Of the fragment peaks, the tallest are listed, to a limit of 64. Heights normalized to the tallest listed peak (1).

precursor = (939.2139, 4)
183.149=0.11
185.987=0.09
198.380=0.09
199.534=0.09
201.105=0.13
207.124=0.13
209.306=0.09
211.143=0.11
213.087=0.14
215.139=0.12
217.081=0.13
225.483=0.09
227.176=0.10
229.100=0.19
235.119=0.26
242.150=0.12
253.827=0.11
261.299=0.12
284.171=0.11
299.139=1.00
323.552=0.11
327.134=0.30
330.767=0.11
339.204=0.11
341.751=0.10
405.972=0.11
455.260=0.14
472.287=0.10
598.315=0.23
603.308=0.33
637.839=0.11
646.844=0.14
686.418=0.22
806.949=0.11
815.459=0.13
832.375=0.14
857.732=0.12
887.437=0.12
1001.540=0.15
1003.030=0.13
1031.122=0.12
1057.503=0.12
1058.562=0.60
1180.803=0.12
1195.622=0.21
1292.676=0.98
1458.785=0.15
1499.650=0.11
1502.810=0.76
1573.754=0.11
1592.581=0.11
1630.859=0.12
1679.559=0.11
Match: YYTDTFGIEAHTFTAEYIQPLPHGWEITPTVR
Conf.: 90%
Mods: none | Calculated monoisotopic mass: 3752.8151 Da | Precursor mass error: +3.0 ppm | Matched intensity: 63% | Cleavages seen: 10 of 31 | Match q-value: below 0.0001 | Source protein: DUF3570 domain-containing protein (CT1073, Q8KDH7) | Position in protein: 273-304 | Neutral mass: 3752.826 Da | Order not fixed by the main ion series: T3-I18, P20-L21, I27-T28, P29-R32
Annotation: 183.149 (internal PL-CO); 207.124 (internal PH-CO); 211.143 (internal PL); 215.139 (internal IT); 217.081 (internal TD); 235.119 (internal PH); 242.150 (internal IQ); 299.139 (a2); 327.134 (b2); 339.204 (internal IQP); 455.260 (y4-NH3); 472.287 (y4); 598.315 (y10 2+); 637.839 (y11-H2O 2+); 646.844 (y11 2+); 686.418 (y6); 815.459 (y7); 1001.540 (y8); 1058.562 (y9); 1195.622 (y10); 1292.676 (y11); 1502.810 (y13); 1630.859 (y14)

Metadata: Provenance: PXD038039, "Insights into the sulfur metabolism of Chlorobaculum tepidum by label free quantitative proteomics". The material is from Chlorobaculum tepidum TLS. Conditions of this sample: material: whole cell lysate; time: 40 hours post incubation. Protease: trypsin. Precursor fragmentation: HCD.